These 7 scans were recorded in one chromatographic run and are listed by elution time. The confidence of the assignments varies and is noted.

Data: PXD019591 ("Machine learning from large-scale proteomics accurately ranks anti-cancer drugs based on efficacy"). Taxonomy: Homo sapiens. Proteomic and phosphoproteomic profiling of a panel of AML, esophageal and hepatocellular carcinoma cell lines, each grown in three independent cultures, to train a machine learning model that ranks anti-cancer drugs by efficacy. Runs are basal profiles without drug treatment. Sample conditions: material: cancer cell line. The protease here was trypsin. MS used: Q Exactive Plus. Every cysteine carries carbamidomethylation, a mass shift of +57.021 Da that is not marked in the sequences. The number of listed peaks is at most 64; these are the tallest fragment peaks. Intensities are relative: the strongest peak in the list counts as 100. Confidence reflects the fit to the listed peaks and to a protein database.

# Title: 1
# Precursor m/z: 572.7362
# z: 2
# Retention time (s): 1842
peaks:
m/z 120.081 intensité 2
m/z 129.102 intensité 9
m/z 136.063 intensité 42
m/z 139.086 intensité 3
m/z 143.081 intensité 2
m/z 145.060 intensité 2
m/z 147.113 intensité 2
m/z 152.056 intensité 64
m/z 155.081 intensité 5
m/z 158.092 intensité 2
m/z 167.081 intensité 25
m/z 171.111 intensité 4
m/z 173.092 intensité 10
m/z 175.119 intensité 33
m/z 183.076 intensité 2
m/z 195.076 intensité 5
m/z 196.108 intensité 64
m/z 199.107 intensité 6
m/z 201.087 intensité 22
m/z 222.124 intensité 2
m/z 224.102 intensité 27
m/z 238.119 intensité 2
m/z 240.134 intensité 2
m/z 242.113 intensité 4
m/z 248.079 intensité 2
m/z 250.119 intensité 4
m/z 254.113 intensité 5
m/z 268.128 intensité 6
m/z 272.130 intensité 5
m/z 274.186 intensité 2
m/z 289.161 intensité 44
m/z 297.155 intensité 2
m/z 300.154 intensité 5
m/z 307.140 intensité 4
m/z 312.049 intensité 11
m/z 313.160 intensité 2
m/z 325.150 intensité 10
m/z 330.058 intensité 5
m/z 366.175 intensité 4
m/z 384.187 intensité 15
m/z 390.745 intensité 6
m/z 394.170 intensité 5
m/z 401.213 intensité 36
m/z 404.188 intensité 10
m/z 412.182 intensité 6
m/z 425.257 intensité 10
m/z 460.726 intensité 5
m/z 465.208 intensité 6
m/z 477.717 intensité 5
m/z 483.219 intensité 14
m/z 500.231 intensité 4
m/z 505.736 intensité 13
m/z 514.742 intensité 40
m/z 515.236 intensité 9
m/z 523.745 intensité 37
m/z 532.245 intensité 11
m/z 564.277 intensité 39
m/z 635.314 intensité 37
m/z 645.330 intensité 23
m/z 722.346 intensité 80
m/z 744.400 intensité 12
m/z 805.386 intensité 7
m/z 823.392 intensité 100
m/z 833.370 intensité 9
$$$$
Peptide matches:
1) GS[Phospho]PTSAYPER (prob. 0.99)
Identified fragments:
158.092	y(1)-NH3
171.111	int PT-CO
175.119	y(1)
199.107	int PT
224.102	b(3)-H3PO4
325.150	b(4)-H3PO4
384.187	y(3)-NH3
401.213	y(3)
412.182	b(5)-H3PO4
460.726	y(8)++
483.219	b(6)-H3PO4
523.745	p-H3PO4++
564.277	y(4)
635.314	y(5)
722.346	y(6)
805.386	y(7)-H2O
823.392	y(7)

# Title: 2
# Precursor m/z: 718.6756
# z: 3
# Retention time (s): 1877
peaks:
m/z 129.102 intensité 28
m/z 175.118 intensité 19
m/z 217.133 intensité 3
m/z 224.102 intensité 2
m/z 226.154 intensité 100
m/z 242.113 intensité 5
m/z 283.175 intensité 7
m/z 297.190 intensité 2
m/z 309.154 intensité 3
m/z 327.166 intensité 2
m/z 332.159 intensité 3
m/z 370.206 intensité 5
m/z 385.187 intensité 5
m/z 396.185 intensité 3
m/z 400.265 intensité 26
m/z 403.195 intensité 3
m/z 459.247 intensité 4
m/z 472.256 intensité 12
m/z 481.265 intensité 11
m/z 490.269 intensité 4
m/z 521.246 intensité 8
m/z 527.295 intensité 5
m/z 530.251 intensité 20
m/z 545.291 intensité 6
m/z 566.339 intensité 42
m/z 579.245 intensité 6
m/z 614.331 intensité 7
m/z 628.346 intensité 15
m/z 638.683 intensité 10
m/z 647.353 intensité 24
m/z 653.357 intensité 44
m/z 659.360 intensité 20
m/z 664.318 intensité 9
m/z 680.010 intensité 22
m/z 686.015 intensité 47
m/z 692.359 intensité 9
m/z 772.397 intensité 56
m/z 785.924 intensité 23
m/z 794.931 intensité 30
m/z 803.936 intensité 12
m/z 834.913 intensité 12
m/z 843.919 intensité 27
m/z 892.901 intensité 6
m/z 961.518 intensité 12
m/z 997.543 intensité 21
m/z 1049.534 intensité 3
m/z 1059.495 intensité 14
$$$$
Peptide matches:
1) SGPKPFSAPKPQTS[Phospho]PS[Phospho]PKR (prob. 0.85)
2) SGPKPFSAPKPQT[Phospho]SPS[Phospho]PKR (prob. 0.05)
Identified fragments for the first candidate:
175.118	y(1)
224.102	b(3)-H2O
226.154	int PK
242.113	b(3)
283.175	int GPK
297.190	int APK
309.154	int PQT-H2O
327.166	int PQT
332.159	int PFS
370.206	b(4)
400.265	y(3)
403.195	int PFSA
490.269	b(10)-H2O++
530.251	y(9)-H3PO4++
566.339	y(5)-H3PO4
579.245	y(9)++
614.331	b(6)
628.346	int PKPFSA
653.357	b(13)-H2O++
664.318	y(5)
686.015	p-H3PO4+++
772.397	b(8)
843.919	y(15)-H3PO4++
892.901	y(15)++
997.543	b(10)
1059.495	y(9)-H3PO4

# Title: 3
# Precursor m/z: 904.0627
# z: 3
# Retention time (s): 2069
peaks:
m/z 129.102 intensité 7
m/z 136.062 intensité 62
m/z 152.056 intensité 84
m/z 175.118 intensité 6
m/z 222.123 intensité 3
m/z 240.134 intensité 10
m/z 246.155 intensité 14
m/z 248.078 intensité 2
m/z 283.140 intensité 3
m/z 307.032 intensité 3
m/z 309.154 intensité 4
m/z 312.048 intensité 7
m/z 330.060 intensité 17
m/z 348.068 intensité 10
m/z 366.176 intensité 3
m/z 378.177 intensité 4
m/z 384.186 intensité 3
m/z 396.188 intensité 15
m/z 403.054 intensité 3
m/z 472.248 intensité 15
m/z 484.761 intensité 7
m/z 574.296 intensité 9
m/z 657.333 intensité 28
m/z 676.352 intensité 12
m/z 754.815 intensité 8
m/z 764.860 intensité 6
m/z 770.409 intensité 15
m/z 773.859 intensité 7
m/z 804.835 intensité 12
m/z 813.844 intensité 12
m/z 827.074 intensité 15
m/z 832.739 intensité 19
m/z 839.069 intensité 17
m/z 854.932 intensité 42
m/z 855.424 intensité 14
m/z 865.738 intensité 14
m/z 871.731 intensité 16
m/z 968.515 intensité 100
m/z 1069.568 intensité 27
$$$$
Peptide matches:
1) [Gln->pyro-Glu]-QKSS[Phospho]PVNNHHS[Phospho]PGQTPTLGQPEAR (prob. 0.60)
2) [Gln->pyro-Glu]-QKS[Phospho]SPVNNHHS[Phospho]PGQTPTLGQPEAR (prob. 0.25)
Identified fragments for the first candidate:
175.118	y(1)
222.123	b(2)-H2O
240.134	b(2)
246.155	y(2)
283.140	int PGQ
309.154	b(3)-H2O
384.186	int PGQT
396.188	b(4)-H3PO4
472.248	y(4)
484.761	y(9)++
657.333	y(6)
676.352	y(13)++
770.409	y(7)
968.515	y(9)
1069.568	y(10)

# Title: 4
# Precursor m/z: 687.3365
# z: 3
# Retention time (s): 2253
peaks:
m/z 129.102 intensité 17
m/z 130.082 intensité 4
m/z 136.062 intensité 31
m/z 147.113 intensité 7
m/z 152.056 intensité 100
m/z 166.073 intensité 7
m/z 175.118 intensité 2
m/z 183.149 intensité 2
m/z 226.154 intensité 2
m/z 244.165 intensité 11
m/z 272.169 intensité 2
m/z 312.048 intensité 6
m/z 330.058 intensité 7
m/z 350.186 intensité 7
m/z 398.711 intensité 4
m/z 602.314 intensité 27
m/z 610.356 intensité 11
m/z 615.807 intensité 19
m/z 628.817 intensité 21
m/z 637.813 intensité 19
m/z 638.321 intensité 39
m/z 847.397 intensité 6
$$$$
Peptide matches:
1) KVSSEAPPPSEAATPSLS[Phospho]PK (prob. 0.55)
2) KVSSEAPPPSEAATPS[Phospho]LSPK (prob. 0.15)
3) KVSSEAPPPSEAAT[Phospho]PSLSPK (prob. 0.15)
Identified fragments for the first candidate:
129.102	y(1)-H2O
147.113	y(1)
226.154	y(2)-H2O
244.165	y(2)
350.186	b(7)++
398.711	b(8)++
602.314	b(6)
610.356	y(6)-H3PO4

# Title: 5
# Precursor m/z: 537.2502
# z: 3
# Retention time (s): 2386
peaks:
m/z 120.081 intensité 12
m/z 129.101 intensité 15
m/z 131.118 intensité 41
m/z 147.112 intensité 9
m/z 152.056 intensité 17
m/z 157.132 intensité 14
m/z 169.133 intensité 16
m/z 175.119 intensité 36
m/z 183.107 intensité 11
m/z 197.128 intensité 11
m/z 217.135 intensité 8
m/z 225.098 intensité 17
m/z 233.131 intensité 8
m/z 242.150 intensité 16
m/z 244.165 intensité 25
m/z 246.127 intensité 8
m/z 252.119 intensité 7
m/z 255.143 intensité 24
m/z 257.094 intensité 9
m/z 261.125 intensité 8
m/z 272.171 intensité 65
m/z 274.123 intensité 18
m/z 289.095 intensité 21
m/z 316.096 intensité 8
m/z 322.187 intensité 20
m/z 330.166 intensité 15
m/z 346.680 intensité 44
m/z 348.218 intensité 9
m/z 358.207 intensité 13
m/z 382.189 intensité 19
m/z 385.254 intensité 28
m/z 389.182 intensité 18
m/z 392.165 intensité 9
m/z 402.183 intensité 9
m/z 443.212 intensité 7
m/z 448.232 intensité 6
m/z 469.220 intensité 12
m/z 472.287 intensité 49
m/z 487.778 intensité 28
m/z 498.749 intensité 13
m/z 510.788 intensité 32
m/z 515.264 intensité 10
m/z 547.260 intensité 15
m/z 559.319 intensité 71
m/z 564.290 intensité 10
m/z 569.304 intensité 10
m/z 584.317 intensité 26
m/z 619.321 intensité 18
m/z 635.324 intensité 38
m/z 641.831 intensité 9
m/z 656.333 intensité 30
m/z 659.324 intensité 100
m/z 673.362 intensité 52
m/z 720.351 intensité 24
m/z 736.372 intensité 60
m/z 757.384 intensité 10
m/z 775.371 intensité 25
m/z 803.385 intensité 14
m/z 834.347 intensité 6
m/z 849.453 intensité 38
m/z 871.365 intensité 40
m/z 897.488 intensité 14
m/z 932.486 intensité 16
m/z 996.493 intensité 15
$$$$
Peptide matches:
1) LMHSSS[Phospho]LTNSSIPR (prob. 0.60)
2) LMHSS[Phospho]SLTNSSIPR (prob. 0.35)
Identified fragments for the first candidate:
175.119	y(1)
217.135	a(2)
255.143	y(2)-NH3
272.171	y(2)
382.189	b(3)
385.254	y(3)
469.220	b(4)
472.287	y(4)
559.319	y(5)
656.333	y(6)-NH3
673.362	y(6)
757.384	y(7)-NH3

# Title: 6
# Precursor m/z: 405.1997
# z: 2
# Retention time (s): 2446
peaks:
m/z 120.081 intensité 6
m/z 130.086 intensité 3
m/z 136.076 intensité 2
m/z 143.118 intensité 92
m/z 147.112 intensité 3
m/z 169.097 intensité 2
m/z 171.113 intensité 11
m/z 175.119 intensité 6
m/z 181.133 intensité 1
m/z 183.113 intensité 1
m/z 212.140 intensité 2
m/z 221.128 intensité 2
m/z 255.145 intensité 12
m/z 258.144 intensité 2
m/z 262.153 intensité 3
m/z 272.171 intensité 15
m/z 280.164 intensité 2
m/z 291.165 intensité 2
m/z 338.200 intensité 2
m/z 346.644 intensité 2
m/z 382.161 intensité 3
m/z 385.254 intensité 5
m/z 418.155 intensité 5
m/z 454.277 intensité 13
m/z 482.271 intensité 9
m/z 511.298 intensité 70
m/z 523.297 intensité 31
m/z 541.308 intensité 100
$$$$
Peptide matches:
1) GISS[Phospho]LPR (prob. 0.95)
Identified fragments:
143.118	a(2)
171.113	b(2)
175.119	y(1)
255.145	y(2)-NH3
258.144	b(3)
272.171	y(2)
385.254	y(3)
454.277	y(4)-H3PO4
541.308	y(5)-H3PO4

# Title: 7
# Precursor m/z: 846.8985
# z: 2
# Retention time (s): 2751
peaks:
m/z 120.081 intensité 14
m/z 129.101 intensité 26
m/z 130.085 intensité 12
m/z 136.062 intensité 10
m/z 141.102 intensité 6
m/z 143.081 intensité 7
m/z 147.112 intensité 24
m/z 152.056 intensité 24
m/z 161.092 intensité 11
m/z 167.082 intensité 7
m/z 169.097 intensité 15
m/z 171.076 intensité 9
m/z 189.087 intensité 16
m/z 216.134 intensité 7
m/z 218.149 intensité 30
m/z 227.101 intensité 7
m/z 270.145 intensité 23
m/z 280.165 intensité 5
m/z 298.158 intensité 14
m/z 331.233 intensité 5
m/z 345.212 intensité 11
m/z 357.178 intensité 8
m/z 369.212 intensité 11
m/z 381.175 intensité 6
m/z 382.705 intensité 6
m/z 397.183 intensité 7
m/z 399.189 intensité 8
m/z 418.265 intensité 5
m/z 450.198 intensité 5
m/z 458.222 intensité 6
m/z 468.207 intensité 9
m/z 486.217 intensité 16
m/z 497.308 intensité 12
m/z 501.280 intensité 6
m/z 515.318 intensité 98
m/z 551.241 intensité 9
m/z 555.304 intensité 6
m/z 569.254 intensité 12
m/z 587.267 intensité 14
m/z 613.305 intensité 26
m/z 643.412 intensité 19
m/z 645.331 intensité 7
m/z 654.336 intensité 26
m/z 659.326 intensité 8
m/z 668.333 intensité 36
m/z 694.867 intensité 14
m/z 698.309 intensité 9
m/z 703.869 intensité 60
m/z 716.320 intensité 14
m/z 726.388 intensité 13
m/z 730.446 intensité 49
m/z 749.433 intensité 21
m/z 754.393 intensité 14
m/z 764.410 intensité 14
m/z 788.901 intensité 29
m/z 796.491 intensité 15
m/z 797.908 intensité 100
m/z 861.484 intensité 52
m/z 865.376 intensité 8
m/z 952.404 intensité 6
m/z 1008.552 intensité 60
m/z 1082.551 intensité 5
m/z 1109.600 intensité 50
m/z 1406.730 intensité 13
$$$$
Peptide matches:
1) STVS[Phospho]ETFMSKPSIAK (prob. 0.99)
Identified fragments:
120.081	F immonium
129.101	y(1)-H2O
130.085	y(1)-NH3
147.112	y(1)
161.092	a(2)
171.076	b(2)-H2O
189.087	b(2)
216.134	int SK
218.149	y(2)
270.145	b(3)-H2O
331.233	y(3)
357.178	b(4)-H3PO4
369.212	int PSIA
418.265	y(4)
486.217	b(5)-H3PO4
497.308	y(5)-H2O
515.318	y(5)
555.304	y(10)++
587.267	b(6)-H3PO4
643.412	y(6)
654.336	y(12)-H3PO4++
703.869	y(13)-H3PO4++
730.446	y(7)
754.393	y(14)-H3PO4++
797.908	p-H3PO4++
861.484	y(8)
865.376	b(8)-H3PO4
952.404	b(9)-H3PO4
1008.552	y(9)
1109.600	y(10)
1406.730	y(13)-H3PO4